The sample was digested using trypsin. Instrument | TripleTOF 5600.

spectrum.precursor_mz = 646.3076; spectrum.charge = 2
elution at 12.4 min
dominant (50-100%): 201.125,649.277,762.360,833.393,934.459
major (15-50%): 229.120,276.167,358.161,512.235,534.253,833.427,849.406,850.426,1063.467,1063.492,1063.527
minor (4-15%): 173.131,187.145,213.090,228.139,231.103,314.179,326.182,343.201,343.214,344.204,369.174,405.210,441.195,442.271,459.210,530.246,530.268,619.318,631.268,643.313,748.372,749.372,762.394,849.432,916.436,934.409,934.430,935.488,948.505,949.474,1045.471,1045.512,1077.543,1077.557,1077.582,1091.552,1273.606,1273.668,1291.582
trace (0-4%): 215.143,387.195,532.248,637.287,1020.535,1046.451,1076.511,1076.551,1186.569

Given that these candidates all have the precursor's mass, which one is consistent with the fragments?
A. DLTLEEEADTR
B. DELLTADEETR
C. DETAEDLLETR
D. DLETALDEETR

Answer: D, DLETALDEETR. Matched fragment ions of the b and y series: 4 for A, 6 for B, 2 for C and 13 for D.

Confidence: 0.99
Labelled peaks:
201.125 a2
229.120 b2
276.167 y2
358.161 b3
387.195 y3-H2O
405.210 y3
441.195 b4-H2O
459.210 b4
512.235 b5-H2O
530.246 b5
532.248 y9^2
534.253 y4
631.268 y5-H2O
649.277 y5
762.360 y6
833.393 y7
916.436 y8-H2O
934.459 y8
1045.471 y9-H2O
1046.451 y9-NH3
1063.492 y9